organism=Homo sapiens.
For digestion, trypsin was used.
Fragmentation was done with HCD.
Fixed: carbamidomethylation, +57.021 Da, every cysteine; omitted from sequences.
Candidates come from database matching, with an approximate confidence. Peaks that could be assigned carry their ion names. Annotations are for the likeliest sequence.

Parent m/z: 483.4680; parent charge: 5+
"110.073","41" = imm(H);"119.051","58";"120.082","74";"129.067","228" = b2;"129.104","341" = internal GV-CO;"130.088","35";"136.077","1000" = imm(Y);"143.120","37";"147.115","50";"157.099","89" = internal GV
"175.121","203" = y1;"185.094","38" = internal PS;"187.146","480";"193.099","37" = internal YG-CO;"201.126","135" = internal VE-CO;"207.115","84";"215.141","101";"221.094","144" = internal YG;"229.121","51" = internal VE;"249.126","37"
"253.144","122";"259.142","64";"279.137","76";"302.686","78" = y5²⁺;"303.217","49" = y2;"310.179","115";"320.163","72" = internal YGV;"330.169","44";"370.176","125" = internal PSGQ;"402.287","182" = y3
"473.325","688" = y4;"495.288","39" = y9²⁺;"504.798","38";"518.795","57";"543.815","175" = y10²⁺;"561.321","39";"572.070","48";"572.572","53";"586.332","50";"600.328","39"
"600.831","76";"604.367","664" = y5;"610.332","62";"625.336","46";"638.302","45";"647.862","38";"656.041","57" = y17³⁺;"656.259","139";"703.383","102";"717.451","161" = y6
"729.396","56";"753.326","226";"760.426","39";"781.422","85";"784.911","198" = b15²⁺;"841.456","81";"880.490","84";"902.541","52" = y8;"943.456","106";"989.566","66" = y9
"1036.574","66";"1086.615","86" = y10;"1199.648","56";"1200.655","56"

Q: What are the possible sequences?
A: GAYGVVEKMRHVPSGQIMAVKR
Match confidence: confident, 99%
Alternative assignments: none

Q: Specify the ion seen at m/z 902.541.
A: The peak at m/z 902.541 belongs to y8, i.e. the last 8 residues (GQIMAVKR), charge 1+.

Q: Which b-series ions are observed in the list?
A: b2 and b15.